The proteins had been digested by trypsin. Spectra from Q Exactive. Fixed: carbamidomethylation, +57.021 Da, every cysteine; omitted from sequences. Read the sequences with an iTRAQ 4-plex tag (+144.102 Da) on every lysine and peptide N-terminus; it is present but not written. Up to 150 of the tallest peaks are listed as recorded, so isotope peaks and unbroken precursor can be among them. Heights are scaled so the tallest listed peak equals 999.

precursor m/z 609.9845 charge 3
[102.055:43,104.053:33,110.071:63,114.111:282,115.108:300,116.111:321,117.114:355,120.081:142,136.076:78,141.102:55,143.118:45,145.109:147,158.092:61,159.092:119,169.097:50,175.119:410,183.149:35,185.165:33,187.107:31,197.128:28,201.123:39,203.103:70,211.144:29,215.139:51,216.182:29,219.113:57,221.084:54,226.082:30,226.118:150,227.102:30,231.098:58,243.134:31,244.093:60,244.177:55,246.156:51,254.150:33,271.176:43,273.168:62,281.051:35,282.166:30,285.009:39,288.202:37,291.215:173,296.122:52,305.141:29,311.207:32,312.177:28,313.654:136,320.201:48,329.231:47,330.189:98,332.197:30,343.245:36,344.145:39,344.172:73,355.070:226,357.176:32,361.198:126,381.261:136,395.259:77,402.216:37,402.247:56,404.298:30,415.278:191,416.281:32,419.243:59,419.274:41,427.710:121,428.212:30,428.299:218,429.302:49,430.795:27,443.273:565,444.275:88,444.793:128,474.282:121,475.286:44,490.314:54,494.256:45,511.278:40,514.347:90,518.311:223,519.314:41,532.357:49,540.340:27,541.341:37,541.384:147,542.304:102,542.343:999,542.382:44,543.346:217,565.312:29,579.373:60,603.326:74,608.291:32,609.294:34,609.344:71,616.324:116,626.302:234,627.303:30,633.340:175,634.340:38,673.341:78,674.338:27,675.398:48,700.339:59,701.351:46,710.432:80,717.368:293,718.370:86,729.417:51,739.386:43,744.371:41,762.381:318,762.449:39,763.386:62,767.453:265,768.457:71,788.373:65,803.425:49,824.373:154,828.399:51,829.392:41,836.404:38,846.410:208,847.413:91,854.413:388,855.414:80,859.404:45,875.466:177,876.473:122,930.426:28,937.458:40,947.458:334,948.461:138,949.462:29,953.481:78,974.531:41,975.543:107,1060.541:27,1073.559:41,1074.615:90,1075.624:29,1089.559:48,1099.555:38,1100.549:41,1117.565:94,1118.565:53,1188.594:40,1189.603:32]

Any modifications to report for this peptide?
Modifications to report: none.

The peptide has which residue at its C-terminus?
Residue: arginine (R).

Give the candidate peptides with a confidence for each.
- HTQDIDVIEDVMLR | 99%

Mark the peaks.
175.12 (y(1)), 288.20 (y(2)), 419.24 (y(3)), 518.31 (y(4)), 633.34 (y(5)), 762.38 (y(6)), 875.47 (y(7)), 974.53 (y(8)), 1089.56 (y(9)), 282.17 (b(1)), 511.28 (b(3)), 626.30 (b(4)), 313.65 (b(4)^2), 739.39 (b(5)), 854.41 (b(6)), 427.71 (b(6)^2), 953.48 (b(7)), 158.09 (y(1)-NH3), 271.18 (y(2)-NH3), 402.22 (y(3)-NH3), 744.37 (y(6)-H2O), 608.29 (b(4)-H2O), 305.14 (b(4)-NH3^2), 836.40 (b(6)-H2O), 344.15 (DID internal), 357.18 (QDI internal), 102.06 (imm. E), 104.05 (imm. M), 110.07 (imm. H), 145.11 (intact tag), 114.11 (tag reporter), 115.11 (tag reporter), 116.11 (tag reporter), 117.11 (tag reporter), 428.21 (b(6)^2+i), 519.31 (y(4)+i), 627.30 (b(4)+i), 634.34 (y(5)+i), 763.39 (y(6)+i), 855.41 (b(6)+i), 876.47 (y(7)+i)

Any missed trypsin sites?
Zero.

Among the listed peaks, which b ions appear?
b1, b3, b4, b5, b6 and b7.

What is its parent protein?
Endonuclease domain-containing 1 protein (Endod1, Q8C522), residues 239 to 252.